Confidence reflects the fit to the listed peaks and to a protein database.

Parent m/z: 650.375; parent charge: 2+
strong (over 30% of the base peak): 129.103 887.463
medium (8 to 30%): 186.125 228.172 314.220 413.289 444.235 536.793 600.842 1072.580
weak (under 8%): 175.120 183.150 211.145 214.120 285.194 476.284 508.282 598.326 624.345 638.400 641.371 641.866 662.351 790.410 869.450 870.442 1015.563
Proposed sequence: VKGKPQGETVTR
Chance of being right: 0.99
Formula: C55H98N18O18; Share of listed intensity explained: 82%; Bond coverage: 8 of 11; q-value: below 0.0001; Protein: NADH-quinone oxidoreductase subunit D (C3Y92_19015, A0A4P6HQX4); Location: 283-294; Neutral mass: 1298.735 Da
Assignments: y1 (175.120) | KG internal (186.125) | b2-NH3 (211.145) | b2 (228.172) | b3 (285.194) | KGK internal (314.220) | b4 (413.289) | y8 2+ (444.235) | y4 (476.284) | y9 2+ (508.282) | y10 2+ (536.793) | y11 2+ (600.842) | b6 (638.400) | precursor-H2O 2+ (641.371) | precursor-NH3 2+ (641.866) | y6 (662.351) | y7 (790.410) | y8-H2O (869.450) | y8-NH3 (870.442) | y8 (887.463) | y9 (1015.563) | y10 (1072.580)

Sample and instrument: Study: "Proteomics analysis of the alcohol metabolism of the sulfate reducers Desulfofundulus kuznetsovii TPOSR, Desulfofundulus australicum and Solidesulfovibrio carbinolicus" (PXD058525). Cleaved with trypsin. Mass spectrometer: Orbitrap Exploris 480. Fragmentation method: HCD.